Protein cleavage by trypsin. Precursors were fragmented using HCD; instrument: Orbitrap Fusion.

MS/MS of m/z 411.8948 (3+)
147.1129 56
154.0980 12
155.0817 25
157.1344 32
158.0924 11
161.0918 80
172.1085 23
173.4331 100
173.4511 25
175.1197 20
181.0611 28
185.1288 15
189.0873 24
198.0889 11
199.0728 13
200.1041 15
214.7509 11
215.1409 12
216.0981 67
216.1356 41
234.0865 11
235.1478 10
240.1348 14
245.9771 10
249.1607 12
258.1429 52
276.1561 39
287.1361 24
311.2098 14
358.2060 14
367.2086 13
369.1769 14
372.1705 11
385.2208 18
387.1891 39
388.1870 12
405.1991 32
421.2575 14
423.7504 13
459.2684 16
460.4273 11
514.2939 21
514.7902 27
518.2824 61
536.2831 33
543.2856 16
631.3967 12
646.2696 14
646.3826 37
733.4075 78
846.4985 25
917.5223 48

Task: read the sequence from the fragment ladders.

Neutral mass 1232.663 Da (precursor m/z 411.8948, 3+).

y series from the C-terminal end, starting value H2O + H+ (19.018):
y1 147.1129: +128.0951 = K
y2 276.1561: +129.0432 = E
y3 405.1991: +129.0430 = E
y4 518.2824: +113.0833 = L/I
y5 646.3826: +128.1002 = K
y6 733.4075: +87.0249 = S
y7 846.4985: +113.0910 = L/I
y8 917.5223: +71.0238 = A
Step from the final y ion to the whole peptide (MH+): 316.15 = a gap, left open

Start at 1.007 (a proton) and follow the b series from the N-terminus:
b2 189.0873: +188.0800 = perhaps G + M, or S + T (order unknown)
b4 388.1870: +199.0997 = perhaps A + Q (order unknown)

Joining the ladders at b 189.0873 and y 917.5223: 128.07 = Q

Sequence with mass gaps: [188.0800]QALSKLEEK. I and L are not distinguished.

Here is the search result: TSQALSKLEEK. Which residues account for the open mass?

188.0800 = TS (calculated 188.080)
Whole peptide: calculated 1232.661 Da, measured 1232.663.

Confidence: high, 99%
Ions assigned:
* 161.0918 = a2
* 733.4075 = y6
* 216.0981 = internal SQ
* 518.2824 = y4
* 147.1129 = y1
* 258.1429 = y2-H2O
* 917.5223 = y8
* 216.1356 = internal SK
* 276.1561 = y2
* 387.1891 = y3-H2O
* 646.3826 = y5
* 157.1344 = internal AL-CO
* 405.1991 = y3
* 514.7902 = y9-NH3++
* 846.4985 = y7
* 287.1361 = internal SQA
* 189.0873 = b2
* 172.1085 = internal QA-CO
* 514.2939 = y9-H2O++
* 459.2684 = y8++
* 185.1288 = internal AL
* 200.1041 = internal QA
* 358.2060 = y6-H2O++
* 367.2086 = y6++
* 423.7504 = y7++
* 388.1870 = b4
* 198.0889 = internal SQ-H2O